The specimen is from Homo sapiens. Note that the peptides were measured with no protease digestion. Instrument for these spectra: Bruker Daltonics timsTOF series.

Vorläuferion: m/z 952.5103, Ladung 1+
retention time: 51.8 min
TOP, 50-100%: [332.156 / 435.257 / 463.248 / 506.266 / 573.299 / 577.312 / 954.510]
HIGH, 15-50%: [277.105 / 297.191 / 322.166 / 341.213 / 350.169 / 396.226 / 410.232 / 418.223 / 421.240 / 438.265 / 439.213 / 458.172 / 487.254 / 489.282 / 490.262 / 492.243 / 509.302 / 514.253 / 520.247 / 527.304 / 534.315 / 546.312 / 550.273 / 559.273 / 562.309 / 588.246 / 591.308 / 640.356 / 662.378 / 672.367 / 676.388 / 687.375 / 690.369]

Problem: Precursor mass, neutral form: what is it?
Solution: 951.503 Da, calculated as (m/z − 1.00728) × 1.

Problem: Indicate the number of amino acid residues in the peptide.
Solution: A total of 9 residues.

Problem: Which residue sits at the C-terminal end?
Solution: The residue is methionine (M).

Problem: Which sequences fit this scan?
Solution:
1) YSVIVGALM, probability 99%

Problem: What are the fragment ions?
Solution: 490.262 [y5], 350.169 [b3], 463.248 [b4], 562.309 [b5], 690.369 [b7], 672.367 [b7-H2O], 322.166 [a3], 435.257 [a4], 534.315 [a5], 662.378 [a7]

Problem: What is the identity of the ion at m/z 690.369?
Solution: The peak at m/z 690.369 belongs to b7, i.e. the first 7 residues (YSVIVGA), charge 1+.

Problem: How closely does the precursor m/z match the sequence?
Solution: A theoretical m/z of 952.5172 puts the error at -7.3 ppm.